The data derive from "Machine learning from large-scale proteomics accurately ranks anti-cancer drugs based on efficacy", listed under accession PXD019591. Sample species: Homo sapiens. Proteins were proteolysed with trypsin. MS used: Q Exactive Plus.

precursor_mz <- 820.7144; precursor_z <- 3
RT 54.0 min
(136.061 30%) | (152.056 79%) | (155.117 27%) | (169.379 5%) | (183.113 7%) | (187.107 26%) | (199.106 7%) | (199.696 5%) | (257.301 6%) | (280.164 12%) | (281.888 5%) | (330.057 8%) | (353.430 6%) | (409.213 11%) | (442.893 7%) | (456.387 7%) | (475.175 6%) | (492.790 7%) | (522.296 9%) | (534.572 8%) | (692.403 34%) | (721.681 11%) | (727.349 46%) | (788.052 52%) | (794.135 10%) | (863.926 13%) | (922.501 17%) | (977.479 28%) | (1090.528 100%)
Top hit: S[Phospho]LPELDRDKSDSDTEGLLFSR (prob. 0.90)
Elemental formula: C100H163N28O42P; Monoisotopic mass: 2459.1217 Da; Error: -0.1 ppm; Matched intensity: 54%; Cleavages seen: 6 of 20; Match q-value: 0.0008; Organism: Homo sapiens; Measured neutral mass: 2459.121 Da
Fragment matches: 183.113 b2-98; 280.164 b3-98; 409.213 y3; 522.296 y4; 692.403 y6; 727.349 y19^3; 788.052 parent-98^3; 922.501 y8; 977.479 y17^2; 1090.528 y19^2